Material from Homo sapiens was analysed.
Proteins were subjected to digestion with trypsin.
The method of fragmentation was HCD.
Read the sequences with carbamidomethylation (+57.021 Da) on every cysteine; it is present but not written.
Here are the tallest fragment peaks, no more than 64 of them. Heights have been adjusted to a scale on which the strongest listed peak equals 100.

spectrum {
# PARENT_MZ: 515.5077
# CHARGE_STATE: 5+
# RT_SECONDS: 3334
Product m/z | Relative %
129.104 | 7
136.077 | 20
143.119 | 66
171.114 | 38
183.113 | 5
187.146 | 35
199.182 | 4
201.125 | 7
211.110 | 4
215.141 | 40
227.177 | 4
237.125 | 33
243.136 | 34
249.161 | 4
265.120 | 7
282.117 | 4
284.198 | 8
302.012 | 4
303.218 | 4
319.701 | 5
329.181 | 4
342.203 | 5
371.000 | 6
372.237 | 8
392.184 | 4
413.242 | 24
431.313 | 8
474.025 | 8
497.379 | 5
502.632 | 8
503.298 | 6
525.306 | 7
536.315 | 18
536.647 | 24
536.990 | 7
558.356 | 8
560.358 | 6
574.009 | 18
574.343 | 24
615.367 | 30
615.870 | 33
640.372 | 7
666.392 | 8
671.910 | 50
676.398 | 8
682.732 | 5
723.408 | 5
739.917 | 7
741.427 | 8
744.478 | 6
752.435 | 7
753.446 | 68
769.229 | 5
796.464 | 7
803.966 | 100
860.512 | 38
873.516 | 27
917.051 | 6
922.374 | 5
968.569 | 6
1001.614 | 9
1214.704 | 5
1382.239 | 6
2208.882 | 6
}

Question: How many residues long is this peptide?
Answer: The peptide has 22 residues.

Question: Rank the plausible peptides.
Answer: AVIEVQTLITYIDLKEALEKRK (confident)

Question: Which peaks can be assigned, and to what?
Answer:
y1-H2O 129.10
imm. Y 136.08
a2 143.12
b2 171.11
internal TL-CO 187.15
internal LI-CO 199.18
internal TL 215.14
internal LI 227.18
internal TY-CO 237.13
internal IE 243.14
internal TY 265.12
b3 284.20
y2 303.22
internal VQT 329.18
internal VIE 342.20
y9^3+ 372.24
internal YID 392.18
b4 413.24
y3 431.31
y12^3+ 502.63
y13^3+ 536.32
y13^3+ 13C 536.65
y4 560.36
y14^3+ 574.01
y14^3+ 13C 574.34
y10^2+ 615.37
y10^2+ 13C 615.87
b6 640.37
y11^2+ 671.91
b7-H2O 723.41
b7 741.43
y6 744.48
y12^2+ 753.45
y13^2+ 803.97
y14^2+ 860.51
y7 873.52
y15^2+ 917.05
y8 1001.61

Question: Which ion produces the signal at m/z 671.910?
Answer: m/z 671.910 is y11^2+: the last 11 residues (IDLKEALEKRK), charge 2+.